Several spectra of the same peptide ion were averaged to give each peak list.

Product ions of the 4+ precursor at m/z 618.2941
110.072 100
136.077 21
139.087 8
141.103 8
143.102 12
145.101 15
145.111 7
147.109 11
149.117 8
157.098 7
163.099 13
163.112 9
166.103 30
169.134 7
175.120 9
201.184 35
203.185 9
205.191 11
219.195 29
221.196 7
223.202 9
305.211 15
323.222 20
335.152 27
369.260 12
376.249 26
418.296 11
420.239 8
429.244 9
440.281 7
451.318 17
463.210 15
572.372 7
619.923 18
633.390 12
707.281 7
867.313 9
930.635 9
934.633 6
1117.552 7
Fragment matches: 110.072 Imm-H, 136.077 Imm-Y, 175.120 y1, 305.211 tag ion, 335.152 y2, 418.296 b1, 420.239 b5-H2O++, 429.244 b5++, 633.390 b3, 707.281 y6, 867.313 y7
Hits:
1. (itraq8)-LTNHSLYLYGHC(cam)AEGDC(cam)R [highly likely, 90%]
Modified residues: an iTRAQ 8-plex tag on the N-terminus, carbamidomethylation on C12 and carbamidomethylation on C17
Calculated mass: 2469.1472 Da
Cleavages seen: 7 of 17
Residues the ladder does not order: T2-N3, H4-S5, L6-H11, A13-D16

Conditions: Taxonomy: Escherichia coli. Dissociation method: HCD.